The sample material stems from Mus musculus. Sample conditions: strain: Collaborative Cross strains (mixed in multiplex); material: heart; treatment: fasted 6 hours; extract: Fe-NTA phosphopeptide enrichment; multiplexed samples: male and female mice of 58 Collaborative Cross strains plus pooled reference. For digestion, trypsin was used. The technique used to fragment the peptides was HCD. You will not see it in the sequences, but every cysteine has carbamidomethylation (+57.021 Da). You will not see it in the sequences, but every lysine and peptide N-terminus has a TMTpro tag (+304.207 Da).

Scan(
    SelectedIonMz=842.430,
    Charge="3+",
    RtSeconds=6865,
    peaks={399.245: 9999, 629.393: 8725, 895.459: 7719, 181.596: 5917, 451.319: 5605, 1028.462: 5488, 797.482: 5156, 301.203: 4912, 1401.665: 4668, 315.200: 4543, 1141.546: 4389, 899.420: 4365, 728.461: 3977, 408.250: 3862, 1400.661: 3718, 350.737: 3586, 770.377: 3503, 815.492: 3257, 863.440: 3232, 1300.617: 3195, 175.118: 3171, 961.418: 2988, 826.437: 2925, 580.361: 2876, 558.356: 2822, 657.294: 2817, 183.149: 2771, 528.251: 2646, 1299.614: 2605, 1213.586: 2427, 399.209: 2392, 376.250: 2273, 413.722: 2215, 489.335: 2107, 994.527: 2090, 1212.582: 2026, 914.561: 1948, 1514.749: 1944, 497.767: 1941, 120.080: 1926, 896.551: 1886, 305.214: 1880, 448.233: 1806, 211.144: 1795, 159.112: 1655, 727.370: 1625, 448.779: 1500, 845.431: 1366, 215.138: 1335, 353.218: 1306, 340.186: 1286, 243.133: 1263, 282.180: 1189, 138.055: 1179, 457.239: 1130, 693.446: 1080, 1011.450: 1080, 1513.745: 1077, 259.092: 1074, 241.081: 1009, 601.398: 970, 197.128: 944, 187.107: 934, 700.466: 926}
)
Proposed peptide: ALS[Phospho]AVSVLTSALEELEESHR (99%)
Mods: phosphorylation on S3 | Calculated monoisotopic mass: 2524.2747 Da | Intensity explained: 56% | Bonds covered: 16 of 19 | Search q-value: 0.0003 | Taxon: Mus musculus
Ions assigned: 159.112 is internal VS-CO; 175.118 is y1; 187.107 is internal VS; 197.128 is internal LT-H2O; 215.138 is internal LT; 241.081 is internal EE-H2O; 243.133 is internal LE; 259.092 is internal EE; 305.214 is tag ion; 376.250 is b1; 399.209 is y3; 489.335 is b2; 528.251 is y4; 558.356 is b3-H3PO4; 629.393 is b4-H3PO4; 657.294 is y5; 727.370 is b4; 728.461 is b5-H3PO4; 770.377 is y6; 815.492 is b6-H3PO4; 826.437 is b5; 895.459 is b6-H2O; 899.420 is y7; 914.561 is b7-H3PO4; 994.527 is b7-H2O; 1028.462 is y8; 1141.546 is y9; 1212.582 is y10; 1213.586 is y10 M+1; 1299.614 is y11; 1300.617 is y11 M+1; 1400.661 is y12; 1401.665 is y12 M+1; 1513.745 is y13; 1514.749 is y13 M+1